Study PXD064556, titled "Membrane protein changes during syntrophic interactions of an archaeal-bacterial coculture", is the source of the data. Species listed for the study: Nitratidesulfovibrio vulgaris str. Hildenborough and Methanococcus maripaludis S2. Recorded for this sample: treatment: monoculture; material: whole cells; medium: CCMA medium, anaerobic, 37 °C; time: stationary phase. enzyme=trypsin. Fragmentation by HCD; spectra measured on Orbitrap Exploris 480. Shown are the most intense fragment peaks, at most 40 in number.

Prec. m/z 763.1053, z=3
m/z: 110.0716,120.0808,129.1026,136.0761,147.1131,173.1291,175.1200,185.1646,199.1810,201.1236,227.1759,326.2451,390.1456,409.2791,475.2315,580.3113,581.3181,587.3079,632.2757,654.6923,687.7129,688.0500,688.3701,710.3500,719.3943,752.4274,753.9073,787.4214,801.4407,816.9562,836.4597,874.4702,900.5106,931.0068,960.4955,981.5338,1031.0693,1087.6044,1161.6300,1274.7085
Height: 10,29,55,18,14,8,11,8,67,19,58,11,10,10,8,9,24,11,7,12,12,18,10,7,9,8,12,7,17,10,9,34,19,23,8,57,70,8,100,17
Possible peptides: {"IIVTIDETKIPEVQKYIER": "99%"}
Modifications: none | Monoisotopic mass: 2286.2835 Da | Mass error: +4.6 ppm | Matched intensity: 72% | Bonds covered: 12 of 18 | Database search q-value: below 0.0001 | Protein: ATP/GTP-binding site motif A (P-loop):PUA domain:Queuine/other tRNA-ribosyltransferase:Uncharacterized domain 2 (MMP1595, Q6LWV9) | Observed mass: 2286.294 Da | Residues whose order the peaks leave open: T8-K9, P11-V13, Q14-K15, Y16-E18
Annotated peaks:
136.0761 imm Y
173.1291 VT-CO internal
175.1200 y1
199.1810 a2
201.1236 VT internal
227.1759 b2
326.2451 b3
409.2791 b4-H2O
580.3113 y4
581.3181 y9 2+
654.6923 y16 3+
687.7129 y17 3+
688.0500 y17 3+ isotope
752.4274 y12 2+
816.9562 y13 2+
836.4597 y6
874.4702 y14 2+
931.0068 y15 2+
981.5338 y16 2+
1031.0693 y17 2+
1087.6044 y18 2+
1161.6300 y9
1274.7085 y10